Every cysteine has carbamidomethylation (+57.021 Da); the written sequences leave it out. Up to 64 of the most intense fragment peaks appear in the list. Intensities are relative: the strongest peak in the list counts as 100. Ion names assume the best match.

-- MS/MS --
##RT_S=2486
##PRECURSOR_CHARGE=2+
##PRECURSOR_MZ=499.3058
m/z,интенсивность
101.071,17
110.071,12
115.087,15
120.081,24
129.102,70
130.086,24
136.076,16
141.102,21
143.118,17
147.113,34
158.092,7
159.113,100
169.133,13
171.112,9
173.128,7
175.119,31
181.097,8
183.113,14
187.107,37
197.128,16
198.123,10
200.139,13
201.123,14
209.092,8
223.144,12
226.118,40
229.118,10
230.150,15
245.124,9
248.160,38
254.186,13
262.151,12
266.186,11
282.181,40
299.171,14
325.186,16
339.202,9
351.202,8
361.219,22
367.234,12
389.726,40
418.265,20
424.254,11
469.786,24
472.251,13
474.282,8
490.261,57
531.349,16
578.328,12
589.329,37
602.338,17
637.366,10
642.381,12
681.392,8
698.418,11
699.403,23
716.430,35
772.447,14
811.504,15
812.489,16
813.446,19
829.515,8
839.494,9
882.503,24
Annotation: 147.113 = y1 | 248.160 = y2 | 418.265 = y4 | 531.349 = y5 | 716.430 = y7 | 829.515 = y8 | 282.181 = b3 | 339.202 = b4 | 637.366 = b7 | 129.102 = y1-H2O | 130.086 = y1-NH3 | 230.150 = y2-H2O | 642.381 = y6-NH3 | 698.418 = y7-H2O | 699.403 = y7-NH3 | 811.504 = y8-H2O | 812.489 = y8-NH3 | 141.102 = a2 | 254.186 = a3 | 299.171 = int(LGQ) | 101.071 = immonium Q
Putative IDs:
* S[Dehydrated]VLGQLGITK (doubtful)
Measured neutral mass: 996.597 Da

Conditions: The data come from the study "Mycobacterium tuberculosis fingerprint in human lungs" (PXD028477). The study's record names Homo sapiens and Mycobacterium tuberculosis H37Rv. EBC lyophilised; 35 µg protein in 5% SDS, TCEP/chloroacetamide, S-Trap trypsin digestion; nanoLC C18 50 cm, 60 min gradient, Q Exactive HF-X DDA top12 HCD; Mascot search against human and M. tuberculosis H37Rv. The sample: material: exhaled breath condensate; extract: total protein, trypsin digest. Protease: trypsin. These spectra were measured on Q Exactive HF-X.